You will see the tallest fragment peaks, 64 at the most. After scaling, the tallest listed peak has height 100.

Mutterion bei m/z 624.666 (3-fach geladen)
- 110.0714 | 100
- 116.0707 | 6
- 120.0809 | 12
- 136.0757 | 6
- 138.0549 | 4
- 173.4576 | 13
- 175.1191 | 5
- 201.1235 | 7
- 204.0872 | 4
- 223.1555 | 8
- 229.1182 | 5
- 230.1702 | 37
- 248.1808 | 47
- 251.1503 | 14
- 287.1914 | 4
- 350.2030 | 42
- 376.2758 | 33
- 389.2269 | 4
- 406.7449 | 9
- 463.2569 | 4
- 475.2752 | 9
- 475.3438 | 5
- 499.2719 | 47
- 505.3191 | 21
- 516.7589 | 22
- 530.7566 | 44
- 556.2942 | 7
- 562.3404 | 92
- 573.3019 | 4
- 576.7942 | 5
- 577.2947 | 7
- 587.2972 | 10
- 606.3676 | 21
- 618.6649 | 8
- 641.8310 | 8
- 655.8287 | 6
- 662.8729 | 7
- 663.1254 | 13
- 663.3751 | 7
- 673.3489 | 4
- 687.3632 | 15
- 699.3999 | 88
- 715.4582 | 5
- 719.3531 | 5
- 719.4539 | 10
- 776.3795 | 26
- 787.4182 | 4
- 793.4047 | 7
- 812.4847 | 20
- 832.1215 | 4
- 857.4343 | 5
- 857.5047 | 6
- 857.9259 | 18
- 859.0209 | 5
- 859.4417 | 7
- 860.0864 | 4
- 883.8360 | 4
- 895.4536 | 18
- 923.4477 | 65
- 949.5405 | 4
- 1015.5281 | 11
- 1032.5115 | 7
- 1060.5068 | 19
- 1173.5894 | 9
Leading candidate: (tmt)-GPN(deam)GYGFHLHGEK(tmt) (99%)
PTMs: a TMT 6/10/11-plex tag on the N-terminus, deamidation on N3 and a TMT 6/10/11-plex tag on K13
Formula: C80[13C]8H128N20[15N]2O23
Share of listed intensity explained: 74%
Cleavages seen: 11 of 12
Source protein: Na(+)/H(+) exchange regulatory cofactor NHE-RF1 (NHERF1, O14745)
Location: 20-32
Species: Homo sapiens
Ion assignments: imm H 110.0714, imm F 120.0809, imm Y 136.0757, internal HL-CO 223.1555, tag ion 230.1702, internal HL 251.1503, b1 287.1914, y4²⁺ 350.2030, y1 376.2758, y5²⁺ 406.7449, y6²⁺ 475.2752, b3 499.2719, y2 505.3191, b8²⁺ 530.7566, b4 556.2942, y3 562.3404, b9²⁺ 587.2972, parent-H2O³⁺ 618.6649, b10²⁺ 655.8287, y10²⁺ 687.3632, y4 699.3999, b5 719.3531, b6 776.3795, y12²⁺ 793.4047, y5 812.4847, a7 895.4536, b7 923.4477, y6 949.5405, a8 1032.5115, b8 1060.5068, b9 1173.5894

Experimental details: The sample material stems from Homo sapiens. Conditions of this sample: material: sperm from semen; clinical group: normal. Proteolysis: trypsin. Fragmentation: HCD; instrument: Orbitrap Fusion.